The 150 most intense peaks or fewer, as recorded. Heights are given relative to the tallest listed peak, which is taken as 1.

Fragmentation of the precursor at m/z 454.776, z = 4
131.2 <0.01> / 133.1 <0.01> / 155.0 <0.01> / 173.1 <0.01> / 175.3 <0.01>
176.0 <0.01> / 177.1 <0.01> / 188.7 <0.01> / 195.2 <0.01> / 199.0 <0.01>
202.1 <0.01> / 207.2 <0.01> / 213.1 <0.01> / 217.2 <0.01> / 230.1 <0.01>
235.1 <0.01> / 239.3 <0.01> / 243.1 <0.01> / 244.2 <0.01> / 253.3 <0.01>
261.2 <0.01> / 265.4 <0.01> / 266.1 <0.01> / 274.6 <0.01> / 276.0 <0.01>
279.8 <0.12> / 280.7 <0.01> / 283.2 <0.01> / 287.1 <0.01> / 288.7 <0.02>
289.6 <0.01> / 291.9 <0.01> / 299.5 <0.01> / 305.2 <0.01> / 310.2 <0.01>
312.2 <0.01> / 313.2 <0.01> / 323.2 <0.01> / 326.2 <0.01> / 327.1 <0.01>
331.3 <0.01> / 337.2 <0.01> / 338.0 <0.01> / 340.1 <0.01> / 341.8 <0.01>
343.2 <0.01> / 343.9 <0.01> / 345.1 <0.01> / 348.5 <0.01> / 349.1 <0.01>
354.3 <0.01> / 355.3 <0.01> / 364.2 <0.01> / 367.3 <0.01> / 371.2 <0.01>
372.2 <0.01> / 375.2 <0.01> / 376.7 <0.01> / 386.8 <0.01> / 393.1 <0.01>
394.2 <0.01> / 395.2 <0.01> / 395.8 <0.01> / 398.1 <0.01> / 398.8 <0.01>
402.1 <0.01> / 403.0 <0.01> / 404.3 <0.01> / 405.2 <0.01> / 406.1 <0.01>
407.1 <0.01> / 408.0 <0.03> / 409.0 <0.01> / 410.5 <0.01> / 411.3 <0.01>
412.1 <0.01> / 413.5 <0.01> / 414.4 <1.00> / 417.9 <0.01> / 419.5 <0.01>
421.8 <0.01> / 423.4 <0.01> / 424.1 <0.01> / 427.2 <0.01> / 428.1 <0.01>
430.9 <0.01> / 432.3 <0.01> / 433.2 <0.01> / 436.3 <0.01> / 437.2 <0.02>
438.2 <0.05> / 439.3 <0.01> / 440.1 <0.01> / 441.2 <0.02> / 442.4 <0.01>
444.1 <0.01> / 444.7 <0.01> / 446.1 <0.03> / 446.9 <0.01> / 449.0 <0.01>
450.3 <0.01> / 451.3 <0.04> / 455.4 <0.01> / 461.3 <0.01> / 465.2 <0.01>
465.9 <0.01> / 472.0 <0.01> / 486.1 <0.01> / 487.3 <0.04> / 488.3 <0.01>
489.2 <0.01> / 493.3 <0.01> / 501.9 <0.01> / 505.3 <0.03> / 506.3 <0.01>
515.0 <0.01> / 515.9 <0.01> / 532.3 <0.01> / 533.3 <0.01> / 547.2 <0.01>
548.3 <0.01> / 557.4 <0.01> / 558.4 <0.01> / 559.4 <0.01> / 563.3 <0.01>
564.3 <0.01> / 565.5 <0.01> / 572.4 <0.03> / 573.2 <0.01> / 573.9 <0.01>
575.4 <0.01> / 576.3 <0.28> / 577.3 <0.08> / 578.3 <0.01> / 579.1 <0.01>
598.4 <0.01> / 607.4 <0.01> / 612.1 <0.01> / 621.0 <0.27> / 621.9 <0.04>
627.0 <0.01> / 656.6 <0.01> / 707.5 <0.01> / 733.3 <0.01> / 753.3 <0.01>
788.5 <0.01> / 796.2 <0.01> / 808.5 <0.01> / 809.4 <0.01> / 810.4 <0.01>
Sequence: (+304.21)-VTAPDVDLHLK(+304.21)
Est. probability: 99%
Mods: a TMTpro tag on the N-terminus and a TMTpro tag on K11
Matched intensity: 79%
Protein: Neuroblast differentiation-associated protein AHNAK (AHNAK, Q09666)
Organism: Homo sapiens
Fragment matches:
mz,ion
414.4,y8^3
576.3,b3
621.0,y8^2
279.8,b3-18^2
577.3,b3 M+1
438.2,y9^3
487.3,b2-18
451.3,y1
572.4,y7^2
505.3,b2
408.0,y4^2
288.7,b3^2
488.3,b2-18 M+1
506.3,b2 M+1

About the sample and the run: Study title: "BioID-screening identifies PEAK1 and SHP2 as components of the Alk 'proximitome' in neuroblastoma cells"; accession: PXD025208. The material is from Homo sapiens. The study used BioID proximity labelling to identify proteins near the receptor tyrosine kinase ALK in neuroblastoma cells. Cells expressing inducible ALK-BirA* fusions were stimulated with ALKAL ligands with or without the ALK inhibitor lorlatinib. Biotinylated proteins were pulled down and quantified by TMT multiplexing. The proteins underwent trypsin digestion. MS instrument: Orbitrap Fusion Lumos | fragmentation: CID. Fragment m/z values are accurate only to about 0.5.